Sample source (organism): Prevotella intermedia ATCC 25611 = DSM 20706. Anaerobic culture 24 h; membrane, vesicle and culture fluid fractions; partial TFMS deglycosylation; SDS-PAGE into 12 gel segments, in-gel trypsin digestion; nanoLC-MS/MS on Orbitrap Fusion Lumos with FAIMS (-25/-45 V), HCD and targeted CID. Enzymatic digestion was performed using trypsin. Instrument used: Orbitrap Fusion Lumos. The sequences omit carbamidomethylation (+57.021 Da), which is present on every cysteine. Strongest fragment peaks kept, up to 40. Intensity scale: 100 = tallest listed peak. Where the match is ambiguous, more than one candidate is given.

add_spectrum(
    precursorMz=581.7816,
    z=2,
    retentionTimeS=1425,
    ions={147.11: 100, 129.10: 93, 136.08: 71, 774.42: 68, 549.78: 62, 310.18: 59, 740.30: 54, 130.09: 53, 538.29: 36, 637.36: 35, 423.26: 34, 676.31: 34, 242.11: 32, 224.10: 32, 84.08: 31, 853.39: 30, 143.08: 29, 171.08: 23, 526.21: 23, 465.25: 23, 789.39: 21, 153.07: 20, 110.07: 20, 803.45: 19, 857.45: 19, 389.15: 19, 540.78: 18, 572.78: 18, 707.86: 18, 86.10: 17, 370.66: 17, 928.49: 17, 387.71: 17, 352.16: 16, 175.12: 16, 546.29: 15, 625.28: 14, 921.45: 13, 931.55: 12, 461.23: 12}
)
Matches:
1) [+26.0157]-GSAM[+15.9949]HVDLYK	good
Monoisotopic mass: 1161.5488 Da
Error: -0.2 ppm
Explained intensity: 92%
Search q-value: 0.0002
Annotation:
m/z 147.11: y1
m/z 310.18: y2
m/z 423.26: y3
m/z 538.29: y4
m/z 637.36: y5
m/z 774.42: y6
m/z 387.71: y6(2+)
m/z 921.45: y7
m/z 461.23: y7(2+)
m/z 171.08: b2
m/z 242.11: b3
m/z 389.15: b4
m/z 526.21: b5
m/z 625.28: b6
m/z 740.30: b7
m/z 370.66: b7(2+)
m/z 853.39: b8
m/z 129.10: y1-H2O
m/z 130.09: y1-NH3
m/z 857.45: y7-CH4SO
m/z 928.49: y8-CH4SO
m/z 153.07: b2-H2O
m/z 224.10: b3-H2O
m/z 676.31: b7-CH4SO
m/z 789.39: b8-CH4SO
m/z 143.08: a2
m/z 549.78: prec-CH4SO(2+)
m/z 572.78: prec-H2O(2+)
m/z 352.16: HVD internal
m/z 465.25: HVDL internal
m/z 84.08: immonium K-NH3
m/z 86.10: immonium L/I
m/z 110.07: immonium H
m/z 136.08: immonium Y